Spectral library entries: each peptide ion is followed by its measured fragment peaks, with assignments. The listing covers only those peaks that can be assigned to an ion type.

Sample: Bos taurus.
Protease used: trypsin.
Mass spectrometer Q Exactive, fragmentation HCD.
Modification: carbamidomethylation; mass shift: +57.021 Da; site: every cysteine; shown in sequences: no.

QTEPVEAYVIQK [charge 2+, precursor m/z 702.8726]
147.113/42% "y1"
169.133/31% "internal PV-CO"
197.129/17% "internal PV"
201.123/10% "internal VE-CO"
212.103/33% "b2-H2O"
213.086/20% "b2-NH3"
227.104/11% "internal EP"
229.119/11% "internal VE"
230.114/41% "b2"
258.145/24% "y2-NH3"
275.172/23% "y2"
326.171/17% "internal EPV"
341.146/34% "b3-H2O"
359.157/17% "b3"
388.253/22% "y3"
487.322/15% "y4"
523.798/40% "y9²⁺"
538.256/12% "b5-NH3"
560.272/14% "internal PVEAY"
650.388/19% "y5"
659.342/21% "internal PVEAYV"
693.867/88% "precursor-H2O²⁺"
721.427/38% "y6"
850.468/64% "y7"
999.482/18% "b9-H2O"
1046.588/100% "y9"
1175.631/29% "y10"
Chance of being right: 99%